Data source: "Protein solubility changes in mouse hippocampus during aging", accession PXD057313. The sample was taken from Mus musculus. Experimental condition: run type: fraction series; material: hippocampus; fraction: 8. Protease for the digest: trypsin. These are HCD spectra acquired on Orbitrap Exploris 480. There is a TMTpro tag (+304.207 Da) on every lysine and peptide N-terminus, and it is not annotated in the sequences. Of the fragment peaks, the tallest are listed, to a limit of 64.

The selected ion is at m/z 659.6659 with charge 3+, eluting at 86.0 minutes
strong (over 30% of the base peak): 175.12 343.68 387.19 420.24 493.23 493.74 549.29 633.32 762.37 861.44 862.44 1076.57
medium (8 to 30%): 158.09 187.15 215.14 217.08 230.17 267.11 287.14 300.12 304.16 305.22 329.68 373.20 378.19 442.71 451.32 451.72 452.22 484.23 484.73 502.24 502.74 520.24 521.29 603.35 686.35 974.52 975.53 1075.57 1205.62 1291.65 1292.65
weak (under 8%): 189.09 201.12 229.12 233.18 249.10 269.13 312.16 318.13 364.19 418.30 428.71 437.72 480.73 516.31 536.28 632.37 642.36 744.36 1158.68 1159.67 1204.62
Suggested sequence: DEHSETIVELSEER
Probability correct: 99%
Other possibilities: none close
PTMs: only the fixed ones; Molecular formula: C76[13C]7H134N20[15N]2O33; Calculated monoisotopic mass: 1975.9659 Da; Matched intensity: 78%; Backbone bonds with an ion: 12 of 13; Source protein: Girdin (Ccdc88a, Q5SNZ0); Species: Mus musculus; Neutral mass: 1975.976 Da; Order taken from the database: S11-E12
Ion assignments:
* 158.09 = y1-NH3
* 175.12 = y1
* 187.15 = internal TI-CO
* 189.09 = internal SE-CO
* 201.12 = internal LS
* 215.14 = internal TI
* 217.08 = internal SE
* 229.12 = internal VE
* 249.10 = internal EH-H2O
* 267.11 = internal EH
* 287.14 = y2-NH3
* 300.12 = internal SET-H2O
* 304.16 = y2
* 305.22 = intact tag
* 318.13 = internal SET
* 343.68 = b3²⁺
* 378.19 = b4-H2O²⁺
* 387.19 = b4²⁺
* 420.24 = b1
* 442.71 = b5-H2O²⁺
* 451.72 = b5²⁺
* 452.22 = b5²⁺ 13C
* 493.23 = b6-H2O²⁺
* 493.74 = b6-H2O²⁺ 13C
* 502.24 = b6²⁺
* 502.74 = b6²⁺ 13C
* 520.24 = y4
* 521.29 = a2
* 549.29 = b2
* 633.32 = y5
* 686.35 = b3
* 744.36 = y6-H2O
* 762.37 = y6
* 861.44 = y7
* 862.44 = y7 13C
* 974.52 = y8
* 1075.57 = y9
* 1204.62 = y10
* 1291.65 = y11